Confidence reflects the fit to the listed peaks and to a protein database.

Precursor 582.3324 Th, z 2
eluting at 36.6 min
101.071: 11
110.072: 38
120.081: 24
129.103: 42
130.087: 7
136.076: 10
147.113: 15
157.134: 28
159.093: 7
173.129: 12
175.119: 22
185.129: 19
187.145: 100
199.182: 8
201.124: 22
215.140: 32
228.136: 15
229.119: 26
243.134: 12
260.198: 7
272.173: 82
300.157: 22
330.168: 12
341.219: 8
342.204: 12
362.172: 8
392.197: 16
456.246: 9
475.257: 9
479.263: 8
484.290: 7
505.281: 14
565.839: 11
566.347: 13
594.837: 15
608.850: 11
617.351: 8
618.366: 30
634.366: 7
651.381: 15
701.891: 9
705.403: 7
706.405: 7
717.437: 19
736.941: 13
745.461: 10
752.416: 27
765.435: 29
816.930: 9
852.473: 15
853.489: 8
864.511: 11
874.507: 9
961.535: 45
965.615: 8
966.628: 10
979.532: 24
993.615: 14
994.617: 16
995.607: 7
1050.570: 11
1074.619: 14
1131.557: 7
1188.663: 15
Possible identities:
1. LADFVLINMK - tentative
2. LADFVIINMK - tentative
The sequence fits with Ile and with Leu.
Observed mass: 1162.650 Da
Peak assignments (first sequence): 120.081 = F immonium | 129.103 = y1-18 | 130.087 = y1-17 | 147.113 = y1 | 157.134 = a2 | 185.129 = b2 | 300.157 = b3 | 341.219 = internal LIN | 362.172 = internal DFV | 392.197 = y3 | 475.257 = internal DFVL | 505.281 = y4 | 618.366 = y5 | 717.437 = y6 | 864.511 = y7 | 979.532 = y8 | 1050.570 = y9

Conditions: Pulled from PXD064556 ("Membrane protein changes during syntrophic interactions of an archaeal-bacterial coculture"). The study's record names Nitratidesulfovibrio vulgaris str. Hildenborough and Methanococcus maripaludis S2. Experimental condition: material: whole cells; medium: CCMA medium, anaerobic, 37 °C; time: stationary phase. Protein digestion was performed with trypsin. Mass spectrometer: Orbitrap Exploris 480. Fragmentation method: HCD.